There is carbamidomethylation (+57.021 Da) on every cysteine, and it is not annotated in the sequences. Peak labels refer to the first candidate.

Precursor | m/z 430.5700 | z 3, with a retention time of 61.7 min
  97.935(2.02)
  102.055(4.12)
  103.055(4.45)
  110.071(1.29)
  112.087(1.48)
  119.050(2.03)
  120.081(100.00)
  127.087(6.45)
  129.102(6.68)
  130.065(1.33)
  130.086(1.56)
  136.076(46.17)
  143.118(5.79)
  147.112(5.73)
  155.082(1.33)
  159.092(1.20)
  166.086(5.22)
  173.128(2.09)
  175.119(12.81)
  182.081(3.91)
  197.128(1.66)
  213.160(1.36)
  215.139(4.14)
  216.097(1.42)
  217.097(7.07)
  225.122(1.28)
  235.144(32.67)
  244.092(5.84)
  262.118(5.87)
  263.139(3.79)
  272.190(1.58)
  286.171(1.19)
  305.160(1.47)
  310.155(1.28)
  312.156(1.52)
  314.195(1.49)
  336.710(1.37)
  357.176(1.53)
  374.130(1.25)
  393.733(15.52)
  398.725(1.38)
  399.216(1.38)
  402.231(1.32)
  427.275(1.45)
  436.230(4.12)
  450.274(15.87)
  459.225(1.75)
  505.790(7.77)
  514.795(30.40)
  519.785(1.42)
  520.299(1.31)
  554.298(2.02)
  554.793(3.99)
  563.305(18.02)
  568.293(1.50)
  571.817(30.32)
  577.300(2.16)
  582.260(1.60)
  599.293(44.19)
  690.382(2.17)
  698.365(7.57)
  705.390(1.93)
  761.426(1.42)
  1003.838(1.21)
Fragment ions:
y1 +R	175.119
y4(2+) +VIR	272.190
y5(2+) +E	336.710
y6(2+) +N	393.733
y7(2+) +I	450.274
y8(2+) +E	514.795
y9(2+) +N	571.817
b2 +FN	262.118
y2-NH3	314.195
y3-NH3	427.275
y8-H2O(2+)	505.790
y9-NH3(2+)	563.305
b3-NH3	374.130
int(VI)	213.160
int(NE-CO)	216.097
int(NE)	244.092
int(NEI)	357.176
imm. E	102.055
imm. R-NH3	112.087
imm. F	120.081
Peptide call: FNEINEVIRR
Chance of being right: 0.99
Alternative assignments: none close
Mods: none
Molecular formula: C56H92N18O17
Share of listed intensity explained: 52%
Bond coverage: 7 of 9
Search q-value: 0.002
Taxon: Nematostella vectensis
Precursor neutral mass: 1288.688 Da

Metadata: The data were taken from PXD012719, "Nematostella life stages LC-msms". organism=Nematostella vectensis. Protease used: trypsin. The spectra come from Q Exactive, and fragmentation was by HCD.